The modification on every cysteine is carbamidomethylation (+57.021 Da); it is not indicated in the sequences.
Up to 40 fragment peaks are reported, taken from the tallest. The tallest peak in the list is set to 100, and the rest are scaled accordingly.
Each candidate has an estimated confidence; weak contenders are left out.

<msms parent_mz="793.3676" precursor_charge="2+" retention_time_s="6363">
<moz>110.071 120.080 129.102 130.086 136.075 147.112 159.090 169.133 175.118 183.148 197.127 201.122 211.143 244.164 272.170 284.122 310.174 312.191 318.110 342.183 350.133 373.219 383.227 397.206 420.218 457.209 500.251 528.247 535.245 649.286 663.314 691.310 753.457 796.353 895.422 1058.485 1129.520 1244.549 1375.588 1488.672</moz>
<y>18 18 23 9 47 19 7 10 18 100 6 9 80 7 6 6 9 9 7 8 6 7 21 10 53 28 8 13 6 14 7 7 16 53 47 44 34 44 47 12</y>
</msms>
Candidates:
1) PLMDAYVFNDGSTR: 99%
Mods: none | Monoisotopic mass: 1584.7242 Da | Error: -2.3 ppm | Explained intensity: 78% | Protein: Tumor susceptibility 101a (tsg101a, A0A671Y0A4) | Taxon: Sparus aurata | Order not shown by the fragments: G11-T13
Ions assigned: 120.080 = imm. F; 136.075 = imm. Y; 175.118 = y1; 183.148 = a2; 211.143 = b2; 318.110 = internal MDA; 342.183 = b3; 350.133 = internal DAY; 420.218 = y4; 457.209 = b4; 500.251 = a5; 528.247 = b5; 535.245 = y5; 649.286 = y6; 663.314 = a6; 691.310 = b6; 796.353 = y7; 895.422 = y8; 1058.485 = y9; 1129.520 = y10; 1244.549 = y11; 1375.588 = y12; 1488.672 = y13

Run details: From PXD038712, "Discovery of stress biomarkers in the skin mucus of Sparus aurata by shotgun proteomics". Organism of origin: Sparus aurata. Conditions of this sample: material: skin mucus; treatment: hypoxia. Digestion enzyme: trypsin. The mass spectrometer was Q Exactive.